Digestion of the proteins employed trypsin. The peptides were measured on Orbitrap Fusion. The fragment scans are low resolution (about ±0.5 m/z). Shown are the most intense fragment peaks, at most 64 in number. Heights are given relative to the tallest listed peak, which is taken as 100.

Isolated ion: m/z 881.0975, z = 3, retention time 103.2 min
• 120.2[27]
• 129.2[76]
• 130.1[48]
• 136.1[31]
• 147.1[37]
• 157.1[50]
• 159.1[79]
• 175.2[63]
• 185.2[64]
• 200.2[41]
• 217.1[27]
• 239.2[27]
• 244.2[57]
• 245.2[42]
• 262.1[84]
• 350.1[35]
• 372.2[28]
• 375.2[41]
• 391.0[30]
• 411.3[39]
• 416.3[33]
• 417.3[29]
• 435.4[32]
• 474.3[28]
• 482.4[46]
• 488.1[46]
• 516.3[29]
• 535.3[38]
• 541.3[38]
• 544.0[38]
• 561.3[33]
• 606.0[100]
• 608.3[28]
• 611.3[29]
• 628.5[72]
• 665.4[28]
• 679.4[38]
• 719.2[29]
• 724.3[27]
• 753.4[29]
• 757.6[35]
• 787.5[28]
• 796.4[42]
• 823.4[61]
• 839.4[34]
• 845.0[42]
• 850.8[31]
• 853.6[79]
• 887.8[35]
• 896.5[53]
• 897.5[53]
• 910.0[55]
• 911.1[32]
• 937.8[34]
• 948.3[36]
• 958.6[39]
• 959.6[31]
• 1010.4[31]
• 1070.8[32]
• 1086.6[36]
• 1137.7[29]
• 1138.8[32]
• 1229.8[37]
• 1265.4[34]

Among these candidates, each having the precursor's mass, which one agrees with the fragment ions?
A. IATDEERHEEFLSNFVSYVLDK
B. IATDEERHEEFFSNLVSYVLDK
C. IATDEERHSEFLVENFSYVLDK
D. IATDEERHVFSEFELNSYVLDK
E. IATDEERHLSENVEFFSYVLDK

Candidate B: IATDEERHEEFFSNLVSYVLDK.

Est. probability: 99%
Annotation:
mz,ion
120.2,Imm-F
129.2,y(1)-18
136.1,Imm-Y
147.1,y(1)
157.1,a(2)
185.2,b(2)
262.1,y(2)
375.2,y(3)
474.3,y(4)
541.3,b(9)^2
606.0,b(10)^2
679.4,b(11)^2
724.3,y(6)
787.5,b(13)-18^2 or a(7)
796.4,b(13)^2
823.4,y(7)
853.6,b(14)^2
910.0,b(15)^2
1137.7,y(10)